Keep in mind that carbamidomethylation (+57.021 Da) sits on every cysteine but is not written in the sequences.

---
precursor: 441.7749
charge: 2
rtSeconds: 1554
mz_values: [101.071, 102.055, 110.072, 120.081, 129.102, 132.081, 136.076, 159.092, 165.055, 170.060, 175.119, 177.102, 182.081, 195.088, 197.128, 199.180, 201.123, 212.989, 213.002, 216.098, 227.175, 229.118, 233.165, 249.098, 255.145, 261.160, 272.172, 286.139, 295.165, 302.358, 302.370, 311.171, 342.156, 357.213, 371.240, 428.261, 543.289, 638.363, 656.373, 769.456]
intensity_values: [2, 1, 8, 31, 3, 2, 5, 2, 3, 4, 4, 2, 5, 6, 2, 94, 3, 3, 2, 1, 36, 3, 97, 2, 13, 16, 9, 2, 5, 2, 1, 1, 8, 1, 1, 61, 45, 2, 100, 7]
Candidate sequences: {"LIIDGVPR": "99%"}
Formula: C40H71N11O11
Residues whose order the peaks leave open: none
Fragment matches:
  175.119 y1
  197.128 internal VP
  199.180 a2
  201.123 internal ID-CO
  227.175 b2
  229.118 internal ID
  255.145 y2-NH3
  272.172 y2
  286.139 internal IDG
  371.240 y3
  428.261 y4
  543.289 y5
  638.363 y6-H2O
  656.373 y6
  769.456 y7

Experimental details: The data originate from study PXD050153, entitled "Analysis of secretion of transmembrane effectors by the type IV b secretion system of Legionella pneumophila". Sample from Legionella pneumophila. Digestion enzyme: trypsin. Run on Q Exactive, fragmented with HCD.